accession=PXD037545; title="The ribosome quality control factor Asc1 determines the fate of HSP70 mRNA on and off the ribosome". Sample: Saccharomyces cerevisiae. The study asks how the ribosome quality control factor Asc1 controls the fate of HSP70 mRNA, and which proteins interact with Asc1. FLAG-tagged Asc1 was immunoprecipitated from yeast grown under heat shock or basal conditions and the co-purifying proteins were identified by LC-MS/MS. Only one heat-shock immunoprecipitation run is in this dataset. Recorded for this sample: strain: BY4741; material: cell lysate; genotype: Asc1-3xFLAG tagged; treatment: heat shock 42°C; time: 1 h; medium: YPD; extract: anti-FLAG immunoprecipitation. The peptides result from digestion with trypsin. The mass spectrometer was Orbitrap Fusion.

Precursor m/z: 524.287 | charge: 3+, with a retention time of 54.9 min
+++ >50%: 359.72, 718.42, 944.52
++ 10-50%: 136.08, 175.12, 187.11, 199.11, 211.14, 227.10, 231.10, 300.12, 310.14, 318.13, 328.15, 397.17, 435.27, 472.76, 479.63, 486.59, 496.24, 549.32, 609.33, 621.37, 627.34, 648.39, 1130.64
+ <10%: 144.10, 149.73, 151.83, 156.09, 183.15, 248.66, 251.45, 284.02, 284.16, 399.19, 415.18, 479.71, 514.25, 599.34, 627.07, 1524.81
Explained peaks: 359.72 y5^2; 944.52 y7; 718.42 y5; 472.76 y7^2; 486.59 y12^3; 187.11 internal-SV; 621.37 y4; 300.12 internal-TES-H2O; 435.27 y3; 310.14 internal-PTE-H2O; 199.11 internal-PT; 227.10 internal-PE; 328.15 internal-PTE; 175.12 y1; 231.10 internal-TE; 609.33 b6-H2O; 211.14 b2; 318.13 internal-TES; 284.16 internal-PK(+58.01); 183.15 a2; 514.25 internal-PTESV; 415.18 internal-PTES
Shortlist:
1. LPTESVPEPK(+58.01)LFR, 75%
2. something unlisted, 25%
Precursor neutral mass: 1569.839 Da